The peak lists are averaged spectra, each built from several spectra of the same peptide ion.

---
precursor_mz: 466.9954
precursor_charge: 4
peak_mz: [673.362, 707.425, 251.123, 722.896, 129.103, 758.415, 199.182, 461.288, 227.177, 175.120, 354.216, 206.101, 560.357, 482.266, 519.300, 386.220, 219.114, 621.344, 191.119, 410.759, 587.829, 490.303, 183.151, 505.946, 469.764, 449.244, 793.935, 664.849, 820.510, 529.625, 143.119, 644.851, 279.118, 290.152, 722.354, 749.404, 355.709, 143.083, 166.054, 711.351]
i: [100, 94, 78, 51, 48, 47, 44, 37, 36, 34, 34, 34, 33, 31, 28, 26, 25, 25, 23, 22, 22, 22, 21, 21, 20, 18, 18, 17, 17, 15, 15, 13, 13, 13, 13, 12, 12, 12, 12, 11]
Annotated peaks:
143.083	internal AA
175.120	y1
191.119	internal FA-CO
219.114	internal FA
251.123	a2
279.118	b2
290.152	internal FAA
355.709	y5²⁺
449.244	y11³⁺
469.764	y7²⁺
482.266	y12³⁺
505.946	y13³⁺
519.300	y8²⁺
529.625	y14³⁺
587.829	y9²⁺
644.851	y10²⁺
664.849	y11-NH3²⁺
673.362	y11²⁺
722.896	y12²⁺
749.404	y13-H2O²⁺
758.415	y13²⁺
793.935	y14²⁺
Candidates, best first:
1. MFAAVGNHVVELHRER, probability 99%
Theoretical neutral mass: 1863.9526 Da; Cleavages seen: 10 of 15; Organism: Escherichia coli

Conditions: Organism: Escherichia coli. Fragmentation technique: HCD.